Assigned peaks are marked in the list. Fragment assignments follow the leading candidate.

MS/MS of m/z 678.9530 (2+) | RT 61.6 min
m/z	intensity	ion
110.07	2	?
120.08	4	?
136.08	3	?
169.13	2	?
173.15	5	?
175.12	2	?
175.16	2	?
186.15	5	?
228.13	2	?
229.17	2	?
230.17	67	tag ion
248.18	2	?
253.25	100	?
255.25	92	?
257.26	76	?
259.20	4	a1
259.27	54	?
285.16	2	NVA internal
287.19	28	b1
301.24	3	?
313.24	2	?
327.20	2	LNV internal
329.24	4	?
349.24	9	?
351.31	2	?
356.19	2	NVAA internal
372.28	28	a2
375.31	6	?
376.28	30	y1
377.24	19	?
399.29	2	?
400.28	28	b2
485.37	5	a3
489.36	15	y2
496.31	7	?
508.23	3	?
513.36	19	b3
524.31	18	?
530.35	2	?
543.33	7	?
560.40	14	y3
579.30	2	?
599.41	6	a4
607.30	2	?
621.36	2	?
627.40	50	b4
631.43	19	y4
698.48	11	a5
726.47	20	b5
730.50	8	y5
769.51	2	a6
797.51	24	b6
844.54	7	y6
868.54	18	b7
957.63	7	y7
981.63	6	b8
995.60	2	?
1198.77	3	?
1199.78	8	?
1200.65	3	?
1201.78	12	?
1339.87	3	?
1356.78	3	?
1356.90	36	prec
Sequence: (tmt)-GILNVAAIK(tmt)
Est. probability: 99%
Precursor error: +0.6 ppm; Backbone bonds with an ion: 8 of 8; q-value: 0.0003; Observed mass: 1355.891 Da

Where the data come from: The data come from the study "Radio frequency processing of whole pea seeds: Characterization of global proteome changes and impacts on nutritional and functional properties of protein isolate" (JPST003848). The biological material was derived from Lathyrus oleraceus subsp. oleraceus. Protein cleavage by trypsin. Mass spectrometer used: Q Exactive.